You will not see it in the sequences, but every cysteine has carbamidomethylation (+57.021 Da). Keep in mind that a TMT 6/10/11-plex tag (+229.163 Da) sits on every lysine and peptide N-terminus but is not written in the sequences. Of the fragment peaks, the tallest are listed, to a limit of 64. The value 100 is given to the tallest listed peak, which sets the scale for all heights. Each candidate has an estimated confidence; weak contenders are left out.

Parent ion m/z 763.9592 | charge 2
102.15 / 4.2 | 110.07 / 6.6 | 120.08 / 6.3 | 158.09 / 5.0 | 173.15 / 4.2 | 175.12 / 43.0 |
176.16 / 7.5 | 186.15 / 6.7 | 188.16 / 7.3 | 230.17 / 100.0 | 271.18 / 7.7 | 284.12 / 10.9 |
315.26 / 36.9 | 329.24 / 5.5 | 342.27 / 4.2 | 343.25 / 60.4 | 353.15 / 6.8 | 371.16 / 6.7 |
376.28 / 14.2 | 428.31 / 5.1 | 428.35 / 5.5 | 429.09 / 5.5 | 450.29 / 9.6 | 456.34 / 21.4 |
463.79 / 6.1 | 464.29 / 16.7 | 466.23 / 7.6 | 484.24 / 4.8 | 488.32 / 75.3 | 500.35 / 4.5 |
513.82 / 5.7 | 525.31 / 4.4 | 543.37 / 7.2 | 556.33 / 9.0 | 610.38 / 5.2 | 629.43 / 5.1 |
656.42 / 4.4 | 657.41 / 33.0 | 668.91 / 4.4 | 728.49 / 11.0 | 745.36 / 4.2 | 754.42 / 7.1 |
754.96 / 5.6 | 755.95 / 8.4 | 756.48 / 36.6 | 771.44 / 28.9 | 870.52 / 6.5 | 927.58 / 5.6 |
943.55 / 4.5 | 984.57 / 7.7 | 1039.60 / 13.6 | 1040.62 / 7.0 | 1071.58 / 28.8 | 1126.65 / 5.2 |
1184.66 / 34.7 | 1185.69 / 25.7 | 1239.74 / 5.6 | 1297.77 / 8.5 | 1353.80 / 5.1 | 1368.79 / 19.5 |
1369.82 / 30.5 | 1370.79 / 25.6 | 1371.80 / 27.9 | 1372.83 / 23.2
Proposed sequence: IISNVPADSLIR - 0.99
Calculated monoisotopic mass: 1525.9031 Da
Error: +0.5 ppm
Share of listed intensity explained: 59%
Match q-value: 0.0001
Source protein: Tyrosine-protein kinase BAZ1B (Baz1b, A6J0E2)
Residues: 231-242
Taxon: Rattus norvegicus
Measured neutral mass: 1525.904 Da
Residues whose order the peaks leave open: P6-D8, S9-I11
Ions assigned:
230.17 cleaved tag
488.32 y4+
343.25 b1+
175.12 y1+
315.26 a1+
756.48 b5+
1184.66 y11+
657.41 b4+
771.44 y7+
1071.58 y10+
456.34 b2+
1039.60 b8+
728.49 a5+
284.12 internal PAD
271.18 y2-NH3+
543.37 b3+
371.16 internal PADS
428.35 a2+
158.09 y1-NH3+
484.24 internal PADSL

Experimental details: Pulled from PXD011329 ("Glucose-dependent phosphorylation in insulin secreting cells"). The sample was obtained from Rattus norvegicus. The sample: strain: INS-1E; material: cell lysate; medium: Krebs-Ringer bicarbonate HEPES buffer; multiplexed conditions: high glucose 16.7 mM and low glucose 2.5 mM at 5, 30 and 60 min. Protease: trypsin. Measurements were performed with LTQ Orbitrap Elite as the instrument.